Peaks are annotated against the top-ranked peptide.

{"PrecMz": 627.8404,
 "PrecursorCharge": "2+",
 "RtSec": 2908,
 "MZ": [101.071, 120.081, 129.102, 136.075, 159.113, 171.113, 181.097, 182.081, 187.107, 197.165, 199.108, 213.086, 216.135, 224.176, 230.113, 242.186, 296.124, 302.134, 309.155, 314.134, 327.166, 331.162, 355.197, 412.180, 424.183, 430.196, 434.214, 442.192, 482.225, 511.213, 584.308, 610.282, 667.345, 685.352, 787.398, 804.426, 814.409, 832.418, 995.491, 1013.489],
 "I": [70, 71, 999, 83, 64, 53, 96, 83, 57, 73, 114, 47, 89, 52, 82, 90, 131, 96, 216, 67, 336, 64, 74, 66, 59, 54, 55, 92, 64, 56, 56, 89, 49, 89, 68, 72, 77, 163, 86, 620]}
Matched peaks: 101.071: immonium Q, 120.081: immonium F, 136.075: immonium Y, 182.081: y_1, 224.176: b_2-H2O, 242.186: b_2, 331.162: int(TQT), 355.197: int(PEK), 430.196: y_3, 685.352: int(PEKTQT), 787.398: y_6, 995.491: y_8-H2O, 1013.489: y_8
Interpretation: KLPEKTQTFY
Posterior probability: 0.90
Other possibilities: nothing close
Modified residues: none
Calculated monoisotopic mass: 1253.6656 Da
Mass error: +0.5 ppm
Share of listed intensity explained: 31%
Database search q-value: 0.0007
From protein: Integrator complex subunit 14 (INTS14, Q96SY0)
Position in protein: 425-434

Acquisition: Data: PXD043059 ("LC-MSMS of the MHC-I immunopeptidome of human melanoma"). The sample comes from Homo sapiens. Conditions of this sample: extract: MHC class I immunoprecipitated peptides. These are peptides measured without any protease digest. The instrument used was orbitrap.